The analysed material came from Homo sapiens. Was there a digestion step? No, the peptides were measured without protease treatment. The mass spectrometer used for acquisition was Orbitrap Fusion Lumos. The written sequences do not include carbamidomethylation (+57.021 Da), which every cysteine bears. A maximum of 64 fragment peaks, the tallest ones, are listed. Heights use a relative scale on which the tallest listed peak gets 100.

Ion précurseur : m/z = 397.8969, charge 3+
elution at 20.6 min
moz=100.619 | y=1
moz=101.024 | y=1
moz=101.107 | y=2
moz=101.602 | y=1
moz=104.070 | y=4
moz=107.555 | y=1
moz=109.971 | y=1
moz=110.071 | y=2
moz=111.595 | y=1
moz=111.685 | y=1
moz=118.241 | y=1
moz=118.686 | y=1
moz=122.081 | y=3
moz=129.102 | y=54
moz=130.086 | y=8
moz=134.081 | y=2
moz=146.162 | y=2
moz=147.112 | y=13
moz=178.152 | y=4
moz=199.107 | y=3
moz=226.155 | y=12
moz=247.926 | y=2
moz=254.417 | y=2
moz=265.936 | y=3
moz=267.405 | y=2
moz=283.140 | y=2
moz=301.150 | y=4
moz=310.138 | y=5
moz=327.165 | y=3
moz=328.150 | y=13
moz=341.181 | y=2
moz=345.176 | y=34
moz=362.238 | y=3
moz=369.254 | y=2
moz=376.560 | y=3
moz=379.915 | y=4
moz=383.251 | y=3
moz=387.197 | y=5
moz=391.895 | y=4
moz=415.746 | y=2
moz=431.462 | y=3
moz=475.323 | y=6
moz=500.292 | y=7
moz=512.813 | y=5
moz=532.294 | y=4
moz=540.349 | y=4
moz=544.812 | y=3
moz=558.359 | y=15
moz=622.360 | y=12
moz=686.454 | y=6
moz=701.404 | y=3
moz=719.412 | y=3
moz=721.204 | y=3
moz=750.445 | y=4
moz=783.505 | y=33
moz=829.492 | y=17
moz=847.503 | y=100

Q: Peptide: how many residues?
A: 10 residues in total.

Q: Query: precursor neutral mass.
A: 1190.669 Da [(m/z − 1.00728) × 3].

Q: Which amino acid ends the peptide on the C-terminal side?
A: Lysine, K.

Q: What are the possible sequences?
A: {"KTDPKM(ox)LSKK": 0.99}

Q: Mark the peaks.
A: {"101.107": "a1", "129.102": "y1-18", "130.086": "y1-17", "147.112": "y1", "226.155": "int PK", "327.165": "b3-18", "328.150": "b3-17", "341.181": "int DPK", "345.176": "b3", "362.238": "y3", "376.560": "precursor-64(3+)", "391.895": "precursor-18(3+)", "415.746": "y7-17(2+)", "475.323": "y4", "500.292": "y9-64(2+)", "532.294": "y9(2+)", "558.359": "y5-64", "622.360": "y5", "686.454": "y6-64", "701.404": "int PKM(ox)LSK", "750.445": "y6", "783.505": "y7-64", "829.492": "y7-18", "847.503": "y7"}